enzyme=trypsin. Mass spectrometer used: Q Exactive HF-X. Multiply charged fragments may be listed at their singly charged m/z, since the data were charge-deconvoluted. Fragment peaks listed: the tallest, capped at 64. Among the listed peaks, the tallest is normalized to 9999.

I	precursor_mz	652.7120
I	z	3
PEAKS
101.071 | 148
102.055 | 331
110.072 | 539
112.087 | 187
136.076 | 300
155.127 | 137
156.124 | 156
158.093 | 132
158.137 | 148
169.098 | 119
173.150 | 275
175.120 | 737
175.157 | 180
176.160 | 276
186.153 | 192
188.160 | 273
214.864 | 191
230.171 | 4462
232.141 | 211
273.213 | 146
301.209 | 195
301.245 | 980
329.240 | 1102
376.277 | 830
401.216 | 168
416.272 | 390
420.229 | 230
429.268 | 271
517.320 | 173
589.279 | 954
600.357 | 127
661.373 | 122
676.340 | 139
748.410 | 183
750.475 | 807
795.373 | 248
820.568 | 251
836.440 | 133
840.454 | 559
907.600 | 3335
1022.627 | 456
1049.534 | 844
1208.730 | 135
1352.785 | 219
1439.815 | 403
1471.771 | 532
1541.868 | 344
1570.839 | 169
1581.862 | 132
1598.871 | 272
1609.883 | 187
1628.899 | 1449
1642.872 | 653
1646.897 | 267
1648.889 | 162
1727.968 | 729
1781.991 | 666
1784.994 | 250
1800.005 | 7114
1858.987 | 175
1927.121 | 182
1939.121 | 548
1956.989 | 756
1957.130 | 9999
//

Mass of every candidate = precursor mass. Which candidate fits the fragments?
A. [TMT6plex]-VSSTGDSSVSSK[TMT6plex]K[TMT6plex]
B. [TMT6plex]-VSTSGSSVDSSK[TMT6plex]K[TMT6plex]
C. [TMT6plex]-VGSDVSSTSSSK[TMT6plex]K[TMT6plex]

B, peptide [TMT6plex]-VSTSGSSVDSSK[TMT6plex]K[TMT6plex].

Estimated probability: 0.99
Peak identities: 376.277 y1, 820.568 y3, 907.600 y4, 1022.627 y5, 1208.730 y7, 1352.785 y9, 1439.815 y10, 329.240 b1, 416.272 b2, 517.320 b3, 661.373 b5, 748.410 b6, 1049.534 b9, 1609.883 y12-H2O, 301.245 a1, 230.171 whole tag